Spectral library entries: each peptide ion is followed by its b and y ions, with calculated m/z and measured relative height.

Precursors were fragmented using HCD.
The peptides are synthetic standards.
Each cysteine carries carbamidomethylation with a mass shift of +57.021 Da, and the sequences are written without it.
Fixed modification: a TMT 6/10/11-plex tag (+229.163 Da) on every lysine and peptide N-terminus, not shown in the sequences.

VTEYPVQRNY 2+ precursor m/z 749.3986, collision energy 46
mz: 182.081, int: 200 y1;
mz: 296.124, int: 300 y2;
mz: 329.239, int: 3501 b1;
mz: 430.286, int: 2700 b2;
mz: 452.225, int: 600 y3;
mz: 559.329, int: 10000 b3;
mz: 580.284, int: 500 y4;
mz: 679.352, int: 200 y5;
mz: 722.392, int: 5498 b4;
mz: 776.405, int: 1400 y6;
mz: 819.445, int: 600 b5;
mz: 918.513, int: 300 b6;
mz: 939.468, int: 600 y7;
mz: 1046.572, int: 200 b7;
mz: 1068.511, int: 100 y8;
mz: 1169.559, int: 200 y9

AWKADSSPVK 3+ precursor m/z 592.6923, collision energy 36
mz: 286.702, int: 300 y3++;
mz: 301.207, int: 1300 b1;
mz: 376.276, int: 4299 y1;
mz: 422.776, int: 800 b3++;
mz: 458.294, int: 600 b4++;
mz: 475.344, int: 500 y2;
mz: 487.287, int: 600 b2;
mz: 515.808, int: 10000 b5++;
mz: 559.324, int: 1300 b6++;
mz: 572.397, int: 3301 y3;
mz: 602.840, int: 1801 b7++;
mz: 645.395, int: 400 y8++;
mz: 651.366, int: 300 b8++;
mz: 659.429, int: 800 y4;
mz: 700.901, int: 1100 b9++;
mz: 738.435, int: 1100 y9++;
mz: 746.461, int: 3899 y5;
mz: 861.488, int: 600 y6;
mz: 932.525, int: 600 y7;
mz: 1030.609, int: 400 b5

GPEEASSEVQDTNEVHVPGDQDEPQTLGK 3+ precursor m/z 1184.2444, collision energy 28
mz: 433.297, int: 526 y2;
mz: 757.388, int: 1578 y12++;
mz: 872.540, int: 1578 y6;
mz: 875.452, int: 1053 y14++;
mz: 924.986, int: 526 y15++;
mz: 969.948, int: 8423 b16++;
mz: 1001.583, int: 1053 y7;
mz: 1019.482, int: 10000 b17++;
mz: 1097.053, int: 526 y18++;
mz: 1115.542, int: 526 b9;
mz: 1154.032, int: 1053 b20++;
mz: 1244.668, int: 1053 y9;
mz: 1275.575, int: 1053 b22++;
mz: 1340.096, int: 526 b23++;
mz: 1358.627, int: 1053 b11;
mz: 1513.770, int: 5264 y12

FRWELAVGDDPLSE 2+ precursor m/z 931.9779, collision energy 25
mz: 235.092, int: 300 y2;
mz: 445.229, int: 1700 y4;
mz: 560.256, int: 500 y5;
mz: 566.329, int: 200 b7++;
mz: 652.353, int: 2500 b9++;
mz: 709.867, int: 10000 b10++;
mz: 732.305, int: 300 y7;
mz: 758.393, int: 700 b11++;
mz: 814.935, int: 2000 b12++;
mz: 831.373, int: 200 y8;
mz: 848.462, int: 200 b4;
mz: 858.451, int: 1300 b13++;
mz: 902.410, int: 100 y9;
mz: 961.546, int: 200 b5;
mz: 1032.583, int: 200 b6;
mz: 1131.651, int: 400 b7;
mz: 1303.700, int: 300 b9;
mz: 1418.727, int: 600 b10

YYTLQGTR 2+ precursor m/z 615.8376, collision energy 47
mz: 175.119, int: 10000 y1;
mz: 276.167, int: 1200 y2;
mz: 333.188, int: 2300 y3;
mz: 393.234, int: 9702 b1;
mz: 461.247, int: 1400 y4;
mz: 556.297, int: 7900 b2;
mz: 574.331, int: 1300 y5;
mz: 657.345, int: 8799 b3;
mz: 675.378, int: 1000 y6;
mz: 770.429, int: 1700 b4;
mz: 838.442, int: 1100 y7;
mz: 898.487, int: 600 b5;
mz: 955.509, int: 100 b6